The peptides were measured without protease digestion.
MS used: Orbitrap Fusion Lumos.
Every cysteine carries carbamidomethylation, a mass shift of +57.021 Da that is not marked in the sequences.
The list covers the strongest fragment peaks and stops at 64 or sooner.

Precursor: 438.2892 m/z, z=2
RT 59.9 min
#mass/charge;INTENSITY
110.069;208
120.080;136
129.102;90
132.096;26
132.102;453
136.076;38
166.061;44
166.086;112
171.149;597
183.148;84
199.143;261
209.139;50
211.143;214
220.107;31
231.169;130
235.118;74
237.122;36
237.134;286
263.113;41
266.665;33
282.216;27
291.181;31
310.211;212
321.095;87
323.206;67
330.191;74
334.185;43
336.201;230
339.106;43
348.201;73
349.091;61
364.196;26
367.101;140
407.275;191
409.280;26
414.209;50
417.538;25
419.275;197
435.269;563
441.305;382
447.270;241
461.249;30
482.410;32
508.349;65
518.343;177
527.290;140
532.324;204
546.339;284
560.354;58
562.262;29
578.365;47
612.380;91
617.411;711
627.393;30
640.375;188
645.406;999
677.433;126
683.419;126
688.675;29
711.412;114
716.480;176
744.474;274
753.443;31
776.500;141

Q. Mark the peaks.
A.
132.102	y1 +L
231.169	y2 +V
441.305	y4 +PL
578.365	y5 +H
677.433	y6 +V
776.500	y7 +V
199.143	b2 +VV
435.269	b4 +VH
532.324	b5 +P
266.665	b5(2+)
645.406	b6 +L
323.206	b6(2+)
744.474	b7 +V
627.393	b6-H2O
171.149	a2
407.275	a4
617.411	a6
716.480	a7
183.148	int(PL-CO)
209.139	int(VH-CO)
211.143	int(PL)
235.118	int(HP)
237.134	int(VH)
310.211	int(PLV)
334.185	int(VHP)
336.201	int(VVH)
348.201	int(HPL)
447.270	int(VHPL)
110.069	immonium H

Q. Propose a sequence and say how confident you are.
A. VVVHPLVL
ID confidence: very strong, 99%

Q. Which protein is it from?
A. 26S proteasome non-ATPase regulatory subunit 7 (PSMD7, P51665, Homo sapiens), residues 9 to 16.

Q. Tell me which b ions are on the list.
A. b2, b4, b5, b6 and b7.

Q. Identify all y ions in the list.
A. y1, y2, y4, y5, y6 and y7.